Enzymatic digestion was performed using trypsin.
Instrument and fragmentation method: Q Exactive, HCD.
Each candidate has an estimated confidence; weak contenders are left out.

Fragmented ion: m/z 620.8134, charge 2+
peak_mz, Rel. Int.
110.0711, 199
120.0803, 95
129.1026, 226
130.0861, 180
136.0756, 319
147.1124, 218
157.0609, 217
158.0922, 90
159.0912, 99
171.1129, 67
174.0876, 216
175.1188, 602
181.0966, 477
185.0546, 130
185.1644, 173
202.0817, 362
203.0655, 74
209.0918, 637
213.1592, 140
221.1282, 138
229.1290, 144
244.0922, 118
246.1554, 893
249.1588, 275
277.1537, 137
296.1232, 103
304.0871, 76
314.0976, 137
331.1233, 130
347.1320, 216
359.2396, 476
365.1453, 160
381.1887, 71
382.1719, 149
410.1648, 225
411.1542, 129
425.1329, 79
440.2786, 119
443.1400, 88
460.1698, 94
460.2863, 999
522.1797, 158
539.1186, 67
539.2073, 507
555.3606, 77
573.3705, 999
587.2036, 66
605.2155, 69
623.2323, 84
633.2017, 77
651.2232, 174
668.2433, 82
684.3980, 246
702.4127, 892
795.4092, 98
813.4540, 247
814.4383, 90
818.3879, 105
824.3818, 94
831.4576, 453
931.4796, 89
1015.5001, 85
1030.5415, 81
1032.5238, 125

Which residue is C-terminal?
R, arginine.

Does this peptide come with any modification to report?
Yep: cyclisation to pyroglutamate on the N-terminus.

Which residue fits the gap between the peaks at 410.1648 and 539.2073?
The gap equals 129.0425 and corresponds to glutamate (E), which has a residue mass of 129.0426.

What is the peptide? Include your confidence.
#1 [-17.0265]-QPSNEELTIAR	almost certain

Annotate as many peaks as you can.
158.0922 → y1-NH3
174.0876 → internal-SN-CO
175.1188 → y1
181.0966 → a2
202.0817 → internal-SN
209.0918 → b2
229.1290 → y2-NH3
244.0922 → internal-NE
246.1554 → y2
296.1232 → b3
331.1233 → internal-SNE
359.2396 → y3
382.1719 → a4
410.1648 → b4
460.1698 → internal-SNEE
460.2863 → y4
522.1797 → b5-NH3
539.2073 → b5
555.3606 → y5-H2O
573.3705 → y5
651.2232 → b6-NH3
668.2433 → b6
684.3980 → y6-H2O
702.4127 → y6
831.4576 → y7
1015.5001 → y9-NH3
1032.5238 → y9

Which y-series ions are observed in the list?
y1, y2, y3, y4, y5, y6, y7 and y9.

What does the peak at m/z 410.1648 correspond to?
m/z 410.1648 corresponds to b4, i.e. the first 4 residues (QPSN), charge 1+.

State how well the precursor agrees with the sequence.
The calculated value is m/z 620.8120, and the resulting error is +2.2 ppm.

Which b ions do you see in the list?
b2, b3, b4, b5 and b6.